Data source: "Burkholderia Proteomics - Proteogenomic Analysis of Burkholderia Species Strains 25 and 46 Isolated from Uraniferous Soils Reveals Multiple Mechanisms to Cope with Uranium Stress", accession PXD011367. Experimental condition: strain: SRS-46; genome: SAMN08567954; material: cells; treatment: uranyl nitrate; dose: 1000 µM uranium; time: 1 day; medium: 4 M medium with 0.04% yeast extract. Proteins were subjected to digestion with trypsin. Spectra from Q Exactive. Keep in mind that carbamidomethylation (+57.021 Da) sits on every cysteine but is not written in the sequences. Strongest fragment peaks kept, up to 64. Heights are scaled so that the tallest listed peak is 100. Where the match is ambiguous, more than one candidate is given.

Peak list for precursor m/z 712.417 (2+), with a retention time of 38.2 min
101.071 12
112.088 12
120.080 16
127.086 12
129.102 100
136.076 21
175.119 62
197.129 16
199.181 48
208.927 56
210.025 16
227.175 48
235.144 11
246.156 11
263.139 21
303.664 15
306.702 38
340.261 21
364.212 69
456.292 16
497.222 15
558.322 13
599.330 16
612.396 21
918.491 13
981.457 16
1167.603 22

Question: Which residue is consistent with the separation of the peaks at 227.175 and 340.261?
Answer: Here the gap is 113.086, a match for leucine or isoleucine (L/I) with its residue mass of 113.084.

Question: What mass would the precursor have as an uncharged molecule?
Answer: 1422.819 Da = 2 × (m/z − 1.00728).

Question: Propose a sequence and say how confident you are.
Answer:
* LLLIEDDRPIAR (prob. 99%)

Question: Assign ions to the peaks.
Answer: 112.088 imm. R-17, 175.119 y1, 199.181 a2, 227.175 b2, 246.156 y2, 340.261 b3, 364.212 y6^2, 456.292 y4, 599.330 y10^2, 612.396 y5

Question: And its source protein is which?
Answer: DNA-binding response regulator (basR_6, A0A081V8M4, Burkholderia cepacia), residues 3 to 14.

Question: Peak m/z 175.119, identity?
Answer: Peak m/z 175.119 -> y1: the last residue (R), charge 1+.